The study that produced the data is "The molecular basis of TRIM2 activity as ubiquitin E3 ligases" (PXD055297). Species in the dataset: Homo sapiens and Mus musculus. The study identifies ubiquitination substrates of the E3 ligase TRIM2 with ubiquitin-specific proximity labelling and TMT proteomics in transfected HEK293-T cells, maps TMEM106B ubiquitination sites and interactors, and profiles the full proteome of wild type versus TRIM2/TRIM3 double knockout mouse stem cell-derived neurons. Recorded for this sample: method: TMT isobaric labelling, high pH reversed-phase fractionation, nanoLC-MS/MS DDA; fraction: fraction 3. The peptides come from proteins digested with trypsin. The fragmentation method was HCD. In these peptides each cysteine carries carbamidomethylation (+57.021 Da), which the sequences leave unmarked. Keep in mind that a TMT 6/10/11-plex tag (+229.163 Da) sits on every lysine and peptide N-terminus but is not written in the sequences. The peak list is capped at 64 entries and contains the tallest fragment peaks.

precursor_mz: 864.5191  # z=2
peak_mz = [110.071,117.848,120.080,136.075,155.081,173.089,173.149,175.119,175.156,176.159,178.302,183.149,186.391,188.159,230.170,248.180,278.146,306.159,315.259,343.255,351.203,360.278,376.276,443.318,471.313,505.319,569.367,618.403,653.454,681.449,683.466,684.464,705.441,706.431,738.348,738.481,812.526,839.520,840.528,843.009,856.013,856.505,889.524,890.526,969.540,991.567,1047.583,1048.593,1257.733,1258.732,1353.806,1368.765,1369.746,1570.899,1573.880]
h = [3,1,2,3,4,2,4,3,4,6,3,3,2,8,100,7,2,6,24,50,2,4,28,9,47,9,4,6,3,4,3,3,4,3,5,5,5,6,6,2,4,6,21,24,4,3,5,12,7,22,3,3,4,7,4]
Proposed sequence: LQPLGTPSSLEK
Probability: 99%
Modified residues: only the fixed ones; Molecular formula: C72[13C]8H136N16[15N]2O23; Calculated monoisotopic mass: 1727.0235 Da; Share of listed intensity explained: 69%; Bond coverage: 8 of 11; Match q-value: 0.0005; Protein: Proline-rich protein 14 (Prr14, Q7TPN9); Taxon: Mus musculus; Precursor neutral mass: 1727.024 Da
Peak identities:
| m/z | ion |
|---|---|
| 376.276 | y1 +K |
| 505.319 | y2 +E |
| 618.403 | y3 +L |
| 705.441 | y4 +S |
| 889.524 | y6 +PS |
| 1047.583 | y8 +GT |
| 1257.733 | y10 +PL |
| 343.255 | b1 +L |
| 471.313 | b2 +Q |
| 681.449 | b4 +PL |
| 839.520 | b6 +GT |
| 1368.765 | y11-17 |
| 315.259 | a1 |
| 443.318 | a2 |
| 653.454 | a4 |
| 856.013 | p-17^2 |
| 230.170 | cleaved tag |
| 840.528 | b6 M+1 |
| 890.526 | y6 M+1 |